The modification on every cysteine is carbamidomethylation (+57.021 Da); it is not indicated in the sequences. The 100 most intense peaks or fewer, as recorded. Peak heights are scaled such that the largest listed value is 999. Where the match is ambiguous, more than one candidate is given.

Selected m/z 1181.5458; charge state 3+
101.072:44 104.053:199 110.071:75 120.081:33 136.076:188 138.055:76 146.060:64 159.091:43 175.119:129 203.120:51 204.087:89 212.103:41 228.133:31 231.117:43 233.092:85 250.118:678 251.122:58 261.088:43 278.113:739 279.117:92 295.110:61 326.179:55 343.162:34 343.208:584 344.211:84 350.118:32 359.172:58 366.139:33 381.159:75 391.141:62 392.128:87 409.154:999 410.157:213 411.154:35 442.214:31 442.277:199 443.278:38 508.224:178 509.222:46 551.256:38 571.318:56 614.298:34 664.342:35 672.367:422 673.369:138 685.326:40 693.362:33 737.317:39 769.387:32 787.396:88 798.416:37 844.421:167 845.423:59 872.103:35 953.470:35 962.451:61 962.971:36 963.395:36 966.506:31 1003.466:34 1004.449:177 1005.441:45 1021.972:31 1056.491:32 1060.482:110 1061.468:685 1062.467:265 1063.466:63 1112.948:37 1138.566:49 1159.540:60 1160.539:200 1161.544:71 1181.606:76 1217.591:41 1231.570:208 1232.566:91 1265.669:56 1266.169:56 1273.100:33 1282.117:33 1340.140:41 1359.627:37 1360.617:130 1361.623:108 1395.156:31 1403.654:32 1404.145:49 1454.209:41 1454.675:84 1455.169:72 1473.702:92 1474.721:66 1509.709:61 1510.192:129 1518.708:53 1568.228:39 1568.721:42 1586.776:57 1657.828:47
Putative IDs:
- NYMVQTEDQYSFIHEALLEAVGCGN[Deamidated]TEVPAR: firm
Modifications: deamidation on N25
Precursor error: +0.7 ppm
Intensity explained: 80%
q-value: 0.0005
Fragment matches:
imm(Q)	101.07
imm(M)	104.05
imm(H)	110.07
imm(F)	120.08
imm(Y)	136.08
y1+	175.12
internal MV-CO	203.12
internal VQ	228.13
internal MV	231.12
a2+	250.12
a2+ M+1	251.12
b2-NH3+	261.09
b2+	278.11
b2+ M+1	279.12
internal YM	295.11
y3-NH3+	326.18
y3+	343.21
y3+ M+1	344.21
internal MVQ	359.17
a3+	381.16
b3-H2O+	391.14
b3-NH3+	392.13
b3+	409.15
b3+ M+1	410.16
y4+	442.28
y4+ M+1	443.28
b4+	508.22
y5+	571.32
y6+	672.37
y6+ M+1	673.37
b6+	737.32
y7-H2O+	769.39
y7+	787.40
y8+	844.42
y8+ M+1	845.42
y18-H2O++	953.47
y18++	962.45
b8-H2O+	963.40
y9+	1004.45
y10+	1061.47
y10+ M+1	1062.47
y10+ M+2	1063.47
y11+	1160.54
y11+ M+1	1161.54
y22++	1217.59
y12+	1231.57
y12+ M+1	1232.57
y23-NH3++	1273.10
y13+	1360.62
y13+ M+1	1361.62
y25-NH3++	1395.16
y25++	1403.65
y25++ M+1	1404.15
y14+	1473.70
y27-NH3++	1509.71
y15+	1586.78
y16+	1657.83

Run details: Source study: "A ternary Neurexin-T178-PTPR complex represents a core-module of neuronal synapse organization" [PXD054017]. Organisms in this study: Mus musculus and Rattus norvegicus. For digestion, trypsin was used.